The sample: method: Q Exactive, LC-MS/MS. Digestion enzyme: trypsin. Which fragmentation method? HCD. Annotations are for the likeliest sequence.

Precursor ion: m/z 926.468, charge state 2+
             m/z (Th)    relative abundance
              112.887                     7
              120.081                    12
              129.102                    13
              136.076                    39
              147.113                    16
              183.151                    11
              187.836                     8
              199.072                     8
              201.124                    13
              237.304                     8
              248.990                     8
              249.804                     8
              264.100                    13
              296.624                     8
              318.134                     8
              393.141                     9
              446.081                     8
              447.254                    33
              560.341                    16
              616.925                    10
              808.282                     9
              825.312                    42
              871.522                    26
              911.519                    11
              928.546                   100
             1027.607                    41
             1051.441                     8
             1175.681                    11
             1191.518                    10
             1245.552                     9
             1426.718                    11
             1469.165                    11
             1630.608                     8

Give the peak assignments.
147.113 y1 +K
447.254 y4 +SNV
560.341 y5 +I
871.522 y8 +PTI
928.546 y9 +G
1027.607 y10 +V
264.100 b2 +[Carbamyl]-GY
393.141 b3 +E
825.312 b7
129.102 y1-H2O
911.519 y9-NH3
808.282 b7-NH3
201.124 internal-IS
120.081 Imm-F
136.076 Imm-Y

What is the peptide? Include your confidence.
[Carbamyl]-GYENGNFVGPTIISNVK
Assignment confidence: high, 99%

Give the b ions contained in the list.
b2, b3 and b7.

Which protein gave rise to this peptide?
Methylmalonate-semialdehyde/malonate-semialdehyde dehydrogenase [acylating], mitochondrial (ALDH6A1, Q02252), residues 392 to 408.

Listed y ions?
y1, y4, y5, y8, y9 and y10.

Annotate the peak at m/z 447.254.
The signal at m/z 447.254 corresponds to y4, namely the last 4 residues (SNVK), charge 1+.